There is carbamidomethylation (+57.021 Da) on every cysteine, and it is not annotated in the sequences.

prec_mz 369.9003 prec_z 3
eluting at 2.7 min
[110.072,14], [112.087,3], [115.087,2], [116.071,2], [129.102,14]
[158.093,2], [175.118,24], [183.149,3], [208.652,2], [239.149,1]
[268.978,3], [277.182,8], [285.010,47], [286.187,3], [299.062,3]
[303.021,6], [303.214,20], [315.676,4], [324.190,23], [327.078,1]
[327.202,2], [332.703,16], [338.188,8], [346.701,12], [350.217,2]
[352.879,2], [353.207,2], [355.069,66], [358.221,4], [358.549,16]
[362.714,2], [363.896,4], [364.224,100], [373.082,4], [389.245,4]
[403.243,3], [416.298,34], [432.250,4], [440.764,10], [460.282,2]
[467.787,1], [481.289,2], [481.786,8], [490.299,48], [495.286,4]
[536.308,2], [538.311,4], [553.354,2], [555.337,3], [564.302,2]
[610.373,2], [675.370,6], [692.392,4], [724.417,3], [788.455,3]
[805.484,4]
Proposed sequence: KVRNGHIKR (99%)
Modified residues: none | Molecular formula: C47H86N20O11 | Monoisotopic mass: 1106.6785 Da | Precursor error: +0.5 ppm | Source protein: Cilia- and flagella-associated protein 20 (CFAP20, Q9Y6A4) | Organism: Homo sapiens | Order not shown by the fragments: none
Fragment annotation: y1 at 175.118, y2 at 303.214, y3 at 416.298, y3++ at 208.652, y4 at 553.354, y4++ at 277.182, y5 at 610.373, y6 at 724.417, y6++ at 362.714, y7++ at 440.764, y8++ at 490.299, y8+++ at 327.202, b5 at 555.337, b6 at 692.392, b6++ at 346.701, b7 at 805.484, b7++ at 403.243, y1-NH3 at 158.093, y2-NH3 at 286.187, y7-NH3++ at 432.250, y8-NH3++ at 481.786, b4-NH3 at 481.289, b5-NH3 at 538.311, b6-NH3 at 675.370, b6-NH3++ at 338.188, b7-NH3 at 788.455, parent-H2O+++ at 363.896, parent-NH3+++ at 364.224, imm H at 110.072, imm R-NH3 at 112.087

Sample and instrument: Sample organism: Homo sapiens. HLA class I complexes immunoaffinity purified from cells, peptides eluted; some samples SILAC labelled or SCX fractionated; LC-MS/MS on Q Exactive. Sample details: strain: HCC1143; material: cells; extract: HLA class I bound peptides (immunoprecipitation); method: Q Exactive. MS/MS fragmentation: HCD.